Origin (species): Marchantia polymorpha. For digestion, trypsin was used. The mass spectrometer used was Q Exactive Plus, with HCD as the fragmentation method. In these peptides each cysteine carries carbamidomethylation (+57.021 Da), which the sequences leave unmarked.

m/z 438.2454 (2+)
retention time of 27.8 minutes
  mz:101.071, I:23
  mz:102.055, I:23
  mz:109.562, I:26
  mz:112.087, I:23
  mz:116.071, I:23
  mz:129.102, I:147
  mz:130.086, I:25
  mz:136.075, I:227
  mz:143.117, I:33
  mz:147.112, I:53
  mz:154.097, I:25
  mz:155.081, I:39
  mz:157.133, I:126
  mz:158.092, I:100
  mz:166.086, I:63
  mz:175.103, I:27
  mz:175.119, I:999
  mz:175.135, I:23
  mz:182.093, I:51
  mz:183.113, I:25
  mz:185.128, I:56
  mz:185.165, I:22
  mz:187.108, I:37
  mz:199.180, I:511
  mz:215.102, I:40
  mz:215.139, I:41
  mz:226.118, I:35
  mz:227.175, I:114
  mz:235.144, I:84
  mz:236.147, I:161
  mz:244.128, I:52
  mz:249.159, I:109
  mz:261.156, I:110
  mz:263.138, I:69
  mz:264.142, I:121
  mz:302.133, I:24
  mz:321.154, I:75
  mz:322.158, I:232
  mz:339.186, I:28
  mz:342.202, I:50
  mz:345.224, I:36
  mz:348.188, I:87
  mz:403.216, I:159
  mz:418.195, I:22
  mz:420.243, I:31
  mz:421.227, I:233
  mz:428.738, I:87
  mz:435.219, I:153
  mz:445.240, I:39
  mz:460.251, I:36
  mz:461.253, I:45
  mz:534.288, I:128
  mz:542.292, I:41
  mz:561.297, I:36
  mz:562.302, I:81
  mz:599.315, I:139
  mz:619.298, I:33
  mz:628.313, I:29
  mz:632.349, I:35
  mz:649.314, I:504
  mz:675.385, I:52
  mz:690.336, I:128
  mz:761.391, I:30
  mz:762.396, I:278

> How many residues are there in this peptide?
Residue count: 8.

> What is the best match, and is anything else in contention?
  ILDVSSNK	99%

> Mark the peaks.
- y(1)-H2O, 129.102
- y(1)-NH3, 130.086
- y(1), 147.112
- a(2), 199.180
- b(2), 227.175
- y(2)-NH3, 244.128
- y(2), 261.156
- internal DVS, 302.133
- b(3), 342.202
- y(3), 348.188
- y(4)-NH3, 418.195
- y(4), 435.219
- y(5), 534.288
- y(6), 649.314
- y(7), 762.396

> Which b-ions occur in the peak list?
b2 and b3.

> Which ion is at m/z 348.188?
At m/z 348.188 the ion is y(3), which denotes the last 3 residues (SNK), charge 1+.

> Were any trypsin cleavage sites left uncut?
None.

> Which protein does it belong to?
Protein phosphatase 1 regulatory subunit 7 (AXG93_2145s1130, A0A176VYD3), residues 429 to 436; it is shared, with other genes numbering 1.